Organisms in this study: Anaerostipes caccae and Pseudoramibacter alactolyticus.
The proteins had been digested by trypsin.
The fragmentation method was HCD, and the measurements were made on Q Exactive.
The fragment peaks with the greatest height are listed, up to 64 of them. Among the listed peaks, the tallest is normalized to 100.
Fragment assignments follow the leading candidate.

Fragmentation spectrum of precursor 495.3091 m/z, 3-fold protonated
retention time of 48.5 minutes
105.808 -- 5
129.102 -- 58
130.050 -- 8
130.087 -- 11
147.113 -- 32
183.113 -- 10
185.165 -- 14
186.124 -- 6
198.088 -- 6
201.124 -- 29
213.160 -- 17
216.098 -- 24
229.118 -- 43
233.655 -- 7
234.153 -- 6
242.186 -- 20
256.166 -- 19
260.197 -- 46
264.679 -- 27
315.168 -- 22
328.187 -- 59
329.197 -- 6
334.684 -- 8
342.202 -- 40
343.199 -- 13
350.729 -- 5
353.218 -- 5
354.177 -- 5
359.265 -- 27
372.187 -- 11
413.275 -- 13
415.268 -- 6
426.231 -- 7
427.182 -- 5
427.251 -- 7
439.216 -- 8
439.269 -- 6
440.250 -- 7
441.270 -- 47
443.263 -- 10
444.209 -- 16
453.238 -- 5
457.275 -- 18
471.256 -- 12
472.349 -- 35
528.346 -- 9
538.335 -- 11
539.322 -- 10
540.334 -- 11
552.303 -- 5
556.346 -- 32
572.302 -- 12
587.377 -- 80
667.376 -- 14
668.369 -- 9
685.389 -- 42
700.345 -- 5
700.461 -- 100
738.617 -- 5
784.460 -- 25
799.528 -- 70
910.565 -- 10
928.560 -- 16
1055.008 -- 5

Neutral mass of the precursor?
A neutral mass of 1482.905 Da follows from (m/z − 1.00728) × 3.

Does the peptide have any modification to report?
Nope.

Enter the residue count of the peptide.
13 residues long.

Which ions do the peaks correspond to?
147.113: y1
260.197: y2
359.265: y3
472.349: y4
587.377: y5
700.461: y6
799.528: y7
242.186: b2
457.275: b4
556.346: b5
685.389: b6
343.199: b6(2+)
784.460: b7
129.102: y1-H2O
130.087: y1-NH3
910.565: y8-H2O
439.269: b4-H2O
440.250: b4-NH3
538.335: b5-H2O
539.322: b5-NH3
667.376: b6-H2O
334.684: b6-NH3(2+)
185.165: VL-CO internal
198.088: TN-H2O internal
201.124: VE-CO internal
213.160: VL internal
216.098: TN internal
229.118: VE internal
315.168: TNV internal
328.187: VEV internal
342.202: EVL internal
441.270: VEVL internal
443.263: KTNV internal
444.209: TNVE internal

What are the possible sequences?
LKTNVEVLDIVLK
How sure: firm, 99%
Competing matches: none in contention

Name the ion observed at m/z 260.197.
The peak at m/z 260.197 is assigned to y2, which represents the last 2 residues (LK), charge 1+.

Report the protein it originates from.
Electron transfer flavoprotein FAD-binding domain protein (etfA, B0MCR0, Anaerostipes caccae), residues 255 to 267.

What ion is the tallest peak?
The annotation at m/z 700.461 is y6, which stands for the last 6 residues (LDIVLK), charge 1+.

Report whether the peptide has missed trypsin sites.
Cleavage was missed after K2, for a total of 1.